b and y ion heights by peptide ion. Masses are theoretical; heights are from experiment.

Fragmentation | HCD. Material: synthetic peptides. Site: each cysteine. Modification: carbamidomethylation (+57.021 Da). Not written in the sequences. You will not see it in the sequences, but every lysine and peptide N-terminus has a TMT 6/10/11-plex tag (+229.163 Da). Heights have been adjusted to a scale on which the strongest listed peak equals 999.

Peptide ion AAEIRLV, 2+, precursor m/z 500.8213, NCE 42
(118.086,60) = y(1)
(231.170,110) = y(2)
(301.207,240) = b(1)
(372.244,350) = b(2)
(385.740,280) = b(5)²⁺
(387.271,70) = y(3)
(500.355,470) = y(4)
(501.287,999) = b(3)
(614.371,240) = b(4)
(629.398,40) = y(5)
(700.435,110) = y(6)

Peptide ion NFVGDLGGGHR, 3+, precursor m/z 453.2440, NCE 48
(156.593,40) = y(2)²⁺
(175.119,310) = y(1)
(185.103,40) = y(3)²⁺
(213.614,30) = y(4)²⁺
(242.125,10) = y(5)²⁺
(312.178,50) = y(2)
(344.213,999) = b(1)
(369.199,40) = y(3)
(426.221,90) = y(4)
(483.242,350) = y(5)
(491.282,609) = b(2)
(590.350,80) = b(3)
(596.326,60) = y(6)
(647.371,70) = b(4)
(711.353,10) = y(7)
(762.398,110) = b(5)
(768.375,20) = y(8)

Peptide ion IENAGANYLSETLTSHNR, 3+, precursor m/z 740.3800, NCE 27
(289.162,119) = y(2)
(307.654,83) = y(5)²⁺
(426.221,131) = y(3)
(513.253,214) = y(4)
(522.757,190) = y(9)²⁺
(579.299,214) = y(10)²⁺
(614.300,595) = y(5)
(657.377,178) = b(4)
(660.831,119) = y(11)²⁺
(714.398,285) = b(5)
(727.385,321) = y(6)
(785.435,393) = b(6)
(828.432,416) = y(7)
(899.478,749) = b(7)
(957.475,297) = y(8)
(1044.507,999) = y(9)
(1062.542,428) = b(8)
(1157.591,274) = y(10)
(1175.626,202) = b(9)

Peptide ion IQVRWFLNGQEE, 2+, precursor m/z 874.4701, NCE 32
(148.060,70) = y(1)
(277.103,70) = y(2)
(343.254,450) = b(1)
(471.313,290) = b(2)
(530.319,150) = b(6)²⁺
(570.381,140) = b(3)
(586.861,120) = b(7)²⁺
(643.882,350) = b(8)²⁺
(672.393,170) = b(9)²⁺
(726.482,190) = b(4)
(736.422,779) = b(10)²⁺
(800.943,999) = b(11)²⁺
(1059.630,140) = b(6)
(1172.714,320) = b(7)
(1178.559,160) = y(9)
(1277.627,140) = y(10)
(1286.757,260) = b(8)
(1343.779,160) = b(9)
(1405.686,619) = y(11)
(1471.837,110) = b(10)

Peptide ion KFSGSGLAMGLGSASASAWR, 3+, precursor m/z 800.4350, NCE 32
(175.119,115) = y(1)
(361.198,19) = y(2)
(411.268,38) = b(3)²⁺
(432.235,38) = y(3)
(483.295,58) = b(5)²⁺
(511.805,269) = b(6)²⁺
(519.267,38) = y(4)
(568.347,577) = b(7)²⁺
(587.428,19) = b(1)
(597.290,19) = y(12)²⁺
(603.866,999) = b(8)²⁺
(669.386,307) = b(9)²⁺
(677.337,115) = y(6)
(697.897,615) = b(10)²⁺
(748.374,115) = y(7)
(754.439,269) = b(11)²⁺
(782.950,135) = b(12)²⁺
(826.466,58) = b(13)²⁺
(835.406,154) = y(8)
(861.984,38) = b(14)²⁺
(892.427,461) = y(9)
(905.500,19) = b(15)²⁺
(984.535,38) = b(17)²⁺
(1005.511,96) = y(10)
(1022.604,38) = b(6)
(1062.533,307) = y(11)
(1135.688,58) = b(7)
(1193.573,154) = y(12)
(1206.725,58) = b(8)
(1264.610,77) = y(13)

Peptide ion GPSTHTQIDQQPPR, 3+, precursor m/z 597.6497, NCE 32
(175.119,355) = y(1)
(355.195,500) = b(5)²⁺
(369.224,513) = y(3)
(405.719,683) = b(6)²⁺
(469.748,670) = b(7)²⁺
(497.283,237) = y(4)
(526.290,171) = b(8)²⁺
(572.324,999) = b(4)
(583.804,460) = b(9)²⁺
(625.342,683) = y(5)
(647.833,158) = b(10)²⁺
(709.383,315) = b(5)
(711.862,263) = b(11)²⁺
(740.369,855) = y(6)
(853.453,841) = y(7)
(981.511,670) = y(8)
(1082.559,434) = y(9)